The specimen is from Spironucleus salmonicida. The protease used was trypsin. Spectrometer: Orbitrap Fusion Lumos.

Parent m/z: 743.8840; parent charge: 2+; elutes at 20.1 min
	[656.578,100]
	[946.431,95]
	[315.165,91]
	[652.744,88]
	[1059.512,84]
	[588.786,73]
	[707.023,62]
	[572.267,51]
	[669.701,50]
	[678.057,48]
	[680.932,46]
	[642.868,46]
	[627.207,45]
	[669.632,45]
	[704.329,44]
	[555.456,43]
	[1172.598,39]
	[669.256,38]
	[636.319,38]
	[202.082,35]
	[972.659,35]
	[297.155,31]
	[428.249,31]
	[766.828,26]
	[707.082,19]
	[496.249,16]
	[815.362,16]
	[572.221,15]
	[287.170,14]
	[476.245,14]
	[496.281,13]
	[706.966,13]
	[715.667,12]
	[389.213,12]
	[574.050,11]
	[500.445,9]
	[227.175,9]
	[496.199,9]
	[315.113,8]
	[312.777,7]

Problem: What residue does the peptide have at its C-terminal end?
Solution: Residue: lysine (K).

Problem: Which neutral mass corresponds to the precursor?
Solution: Applying (m/z − 1.00728) × 2 yields 1485.753 Da.

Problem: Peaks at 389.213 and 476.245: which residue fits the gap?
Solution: The interval measures 87.032 and matches serine (S), residue mass 87.032.

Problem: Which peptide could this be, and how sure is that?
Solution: NSLLLNQNNSNQK, 99%

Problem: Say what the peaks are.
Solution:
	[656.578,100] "n/a"
	[946.431,95] "y8"
	[315.165,91] "b3"
	[652.744,88] "n/a"
	[1059.512,84] "y9"
	[588.786,73] "n/a"
	[707.023,62] "n/a"
	[572.267,51] "n/a"
	[669.701,50] "n/a"
	[678.057,48] "n/a"
	[680.932,46] "n/a"
	[642.868,46] "n/a"
	[627.207,45] "n/a"
	[669.632,45] "n/a"
	[704.329,44] "y6"
	[555.456,43] "n/a"
	[1172.598,39] "y10"
	[669.256,38] "n/a"
	[636.319,38] "n/a"
	[202.082,35] "b2"
	[972.659,35] "n/a"
	[297.155,31] "b3-H2O"
	[428.249,31] "b4"
	[766.828,26] "n/a"
	[707.082,19] "n/a"
	[496.249,16] "n/a"
	[815.362,16] "y7-NH3"
	[572.221,15] "n/a"
	[287.170,14] "a3"
	[476.245,14] "y4"
	[496.281,13] "n/a"
	[706.966,13] "n/a"
	[715.667,12] "n/a"
	[389.213,12] "y3"
	[574.050,11] "n/a"
	[500.445,9] "n/a"
	[227.175,9] "n/a"
	[496.199,9] "n/a"
	[315.113,8] "n/a"
	[312.777,7] "n/a"

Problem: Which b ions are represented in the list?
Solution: b2, b3 and b4.